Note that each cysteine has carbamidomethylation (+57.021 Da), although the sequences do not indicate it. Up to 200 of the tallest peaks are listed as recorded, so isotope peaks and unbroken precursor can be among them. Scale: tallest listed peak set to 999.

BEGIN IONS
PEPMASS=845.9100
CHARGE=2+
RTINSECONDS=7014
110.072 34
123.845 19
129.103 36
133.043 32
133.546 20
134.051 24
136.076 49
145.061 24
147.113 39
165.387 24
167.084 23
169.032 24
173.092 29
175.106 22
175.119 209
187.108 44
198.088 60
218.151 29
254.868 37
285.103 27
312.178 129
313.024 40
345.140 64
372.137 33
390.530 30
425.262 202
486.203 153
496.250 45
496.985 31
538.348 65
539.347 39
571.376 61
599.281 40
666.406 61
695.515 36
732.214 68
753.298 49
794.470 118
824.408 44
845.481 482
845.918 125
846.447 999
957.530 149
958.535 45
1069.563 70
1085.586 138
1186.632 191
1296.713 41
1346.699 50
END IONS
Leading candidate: (carb)-TAECTQYQQILHR - 90%
PTMs: carbamylation on the N-terminus | Chemical formula: C70H111N23O24S | Calculated mass: 1689.7893 Da | Mass error: +9.5 ppm | Intensity explained: 37%
Peak assignments:
immonium H 110.072
immonium C(cam) 133.043
immonium Y 136.076
b1 145.061
y1 175.119
b2-H2O 198.088
y2 312.178
b3 345.140
y3 425.262
y4 538.348
y4 iso1 539.347
y5 666.406
y6 794.470
y7 957.530
y7 iso1 958.535
y8 1085.586
y9 1186.632

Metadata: Source organism: Homo sapiens. Experimental condition: strain: HEK293T; material: cells; method: Q Exactive, data-dependent MS/MS. Peptides were generated by digestion with trypsin. Ions fragmented via HCD.